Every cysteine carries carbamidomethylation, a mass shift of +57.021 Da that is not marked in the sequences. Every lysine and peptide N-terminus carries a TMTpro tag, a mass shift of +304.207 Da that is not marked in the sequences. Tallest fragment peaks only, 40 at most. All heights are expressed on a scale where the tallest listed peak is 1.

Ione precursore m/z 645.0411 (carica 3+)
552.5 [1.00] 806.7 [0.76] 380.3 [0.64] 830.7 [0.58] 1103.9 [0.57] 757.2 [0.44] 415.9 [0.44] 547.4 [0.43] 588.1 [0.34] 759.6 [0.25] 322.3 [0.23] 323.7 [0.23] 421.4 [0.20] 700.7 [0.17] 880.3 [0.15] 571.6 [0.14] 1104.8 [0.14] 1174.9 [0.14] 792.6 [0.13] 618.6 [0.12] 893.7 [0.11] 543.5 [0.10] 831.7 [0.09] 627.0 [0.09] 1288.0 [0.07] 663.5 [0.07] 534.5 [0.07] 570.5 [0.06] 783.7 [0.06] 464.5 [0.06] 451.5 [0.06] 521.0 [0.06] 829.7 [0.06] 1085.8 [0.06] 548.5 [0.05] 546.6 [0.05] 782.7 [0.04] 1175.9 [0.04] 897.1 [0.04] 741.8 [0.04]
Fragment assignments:
m/z 322.3: y2 +FR
m/z 421.4: y3 +V
m/z 534.5: y4 +L
m/z 663.5: y5 +E
m/z 792.6: y6 +E
m/z 893.7: y7 +T
m/z 1103.9: y9 +PL
m/z 552.5: y9++
m/z 1174.9: y10 +A
m/z 588.1: y10++
m/z 1288.0: y11 +I
m/z 547.4: b2 +NQ
m/z 759.6: b4 +VI
m/z 830.7: b5 +A
m/z 415.9: b5++
m/z 464.5: b6++ +P
m/z 521.0: b7++ +L
m/z 571.6: b8++ +T
m/z 700.7: b10++ +EE
m/z 757.2: b11++ +L
m/z 806.7: b12++ +V
m/z 880.3: b13++ +F
m/z 1085.8: y9-H2O
m/z 543.5: y9-H2O++
m/z 741.8: b4-H2O
m/z 627.0: b9-H2O++
m/z 618.6: a3
m/z 548.5: b2 13C
m/z 831.7: b5 13C
m/z 1104.8: y9 13C
m/z 1175.9: y10 13C
Interpretation: NQVIAPLTEELVFR, 99%
Modified residues: only the fixed ones | Error: +0.5 ppm | Protein match: CAAX prenyl protease 2 (RCE1, Q9Y256) | Neutral mass: 1932.101 Da | Order taken from the database: N1-Q2

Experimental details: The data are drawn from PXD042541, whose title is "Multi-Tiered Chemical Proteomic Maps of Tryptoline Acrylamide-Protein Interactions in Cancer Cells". This sample is of Homo sapiens origin. Sample conditions: strain: Ramos; material: cells. Enzyme used for proteolysis: trypsin. Fragmentation mode: CID. Fragments were measured at unit resolution, so match them within 0.5 m/z.